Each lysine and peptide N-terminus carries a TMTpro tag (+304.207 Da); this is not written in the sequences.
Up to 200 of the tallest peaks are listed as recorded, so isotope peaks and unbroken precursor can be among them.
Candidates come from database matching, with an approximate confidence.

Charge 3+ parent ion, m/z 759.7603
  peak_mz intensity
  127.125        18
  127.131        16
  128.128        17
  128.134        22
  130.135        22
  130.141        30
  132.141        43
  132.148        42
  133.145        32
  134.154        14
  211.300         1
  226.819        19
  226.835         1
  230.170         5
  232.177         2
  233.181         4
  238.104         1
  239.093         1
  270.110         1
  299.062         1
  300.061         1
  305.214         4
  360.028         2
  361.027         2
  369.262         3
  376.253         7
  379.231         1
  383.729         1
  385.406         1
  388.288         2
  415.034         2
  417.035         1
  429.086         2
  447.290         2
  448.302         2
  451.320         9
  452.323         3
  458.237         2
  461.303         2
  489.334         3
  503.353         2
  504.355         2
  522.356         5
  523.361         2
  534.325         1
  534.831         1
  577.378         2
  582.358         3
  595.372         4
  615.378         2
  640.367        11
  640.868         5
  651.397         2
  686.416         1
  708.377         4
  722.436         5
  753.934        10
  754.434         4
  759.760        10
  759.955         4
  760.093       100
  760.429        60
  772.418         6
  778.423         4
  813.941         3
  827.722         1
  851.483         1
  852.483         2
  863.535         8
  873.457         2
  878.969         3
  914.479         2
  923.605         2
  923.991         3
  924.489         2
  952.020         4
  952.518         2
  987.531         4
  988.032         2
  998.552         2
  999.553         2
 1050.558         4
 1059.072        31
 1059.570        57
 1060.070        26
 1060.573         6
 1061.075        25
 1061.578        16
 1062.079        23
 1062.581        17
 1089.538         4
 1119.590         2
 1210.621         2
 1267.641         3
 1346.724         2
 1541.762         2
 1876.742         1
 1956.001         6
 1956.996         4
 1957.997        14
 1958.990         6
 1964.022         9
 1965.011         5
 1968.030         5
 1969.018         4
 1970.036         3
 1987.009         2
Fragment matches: 451.320 -> y(1)+, 522.356 -> y(2)+, 651.397 -> y(3)+, 722.436 -> y(4)+, 851.483 -> y(5)+, 998.552 -> y(6)+, 1210.621 -> y(8)+, 1267.641 -> y(9)+, 369.262 -> b(1)++, 923.605 -> b(2)+, 534.325 -> b(4)++, 640.367 -> b(6)++, 778.423 -> b(8)++, 813.941 -> b(9)++, 759.760 -> precursor+++, 305.214 -> tag ion, 127.125 -> reporter, 127.131 -> reporter, 128.128 -> reporter, 128.134 -> reporter, 130.135 -> reporter, 130.141 -> reporter, 132.141 -> reporter, 132.148 -> reporter, 133.145 -> reporter, 134.154 -> reporter, 452.323 -> y(1)+ isotope, 523.361 -> y(2)+ isotope, 534.831 -> b(4)++ isotope, 640.868 -> b(6)++ isotope, 999.553 -> y(6)+ isotope
Best hit: KWSGPDFEAEAK
Probability: 99%
Mods: only the fixed ones; Theoretical neutral mass: 2276.2623 Da; Share of listed intensity explained: 37%; Species: Bdellovibrio bacteriovorus; Residues whose order the peaks leave open: P5-D6

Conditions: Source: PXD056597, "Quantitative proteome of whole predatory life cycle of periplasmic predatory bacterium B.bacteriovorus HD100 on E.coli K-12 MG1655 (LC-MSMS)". The sample was obtained from Bdellovibrio bacteriovorus HD100. Sample details: strain: HD100 and K-12 MG1655; material: cell pellet; genotype: wild type; medium: Ca/HEPES buffer. Protease used: trypsin. Data acquired on Orbitrap Fusion Lumos.